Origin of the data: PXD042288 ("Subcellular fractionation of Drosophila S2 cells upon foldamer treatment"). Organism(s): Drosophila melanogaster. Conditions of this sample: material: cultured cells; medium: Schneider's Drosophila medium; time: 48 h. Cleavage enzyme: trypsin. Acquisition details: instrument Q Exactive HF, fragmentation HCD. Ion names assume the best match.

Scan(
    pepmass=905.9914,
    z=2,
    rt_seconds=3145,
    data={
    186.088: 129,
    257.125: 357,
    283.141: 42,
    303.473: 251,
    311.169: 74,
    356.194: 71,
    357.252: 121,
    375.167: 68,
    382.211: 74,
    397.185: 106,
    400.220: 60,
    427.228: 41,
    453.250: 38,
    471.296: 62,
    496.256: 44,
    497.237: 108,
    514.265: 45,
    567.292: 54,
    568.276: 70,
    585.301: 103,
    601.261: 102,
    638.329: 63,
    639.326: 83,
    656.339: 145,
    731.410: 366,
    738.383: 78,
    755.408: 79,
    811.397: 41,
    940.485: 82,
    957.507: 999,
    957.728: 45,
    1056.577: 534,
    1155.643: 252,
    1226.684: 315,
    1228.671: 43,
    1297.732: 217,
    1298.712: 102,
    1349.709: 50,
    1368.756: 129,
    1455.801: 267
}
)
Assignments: 357.252 y3 +PLK | 471.296 y4 +N | 731.410 y6 +PY | 957.507 y8 +PE | 1056.577 y9 +V | 1155.643 y10 +V | 1226.684 y11 +A | 1368.756 y13 +AA | 1455.801 y14 +S | 186.088 b2 +AN | 257.125 b3 +A | 356.194 b4 +V | 514.265 b6 +SA | 585.301 b7 +A | 656.339 b8 +A | 755.408 b9 +V | 940.485 y8-NH3 | 496.256 b6-H2O | 497.237 b6-NH3 | 567.292 b7-H2O | 568.276 b7-NH3 | 638.329 b8-H2O | 738.383 b9-NH3 | 375.167 internal PYN | 601.261 internal PEPYN
Likeliest peptide: ANAVSAAAVVPEPYNPLK, firm
Formula: C82H131N21O25; Monoisotopic mass: 1809.9625 Da; Mass error: +3.2 ppm; Matched intensity: 79%; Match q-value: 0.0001; Source protein: Caprin homolog (Capr, Q9I7D3); Protein positions: 93-110; Neutral mass: 1809.968 Da; Order not fixed by the main ion series: A1-N2, P11-E12, P13-Y14, P16-K18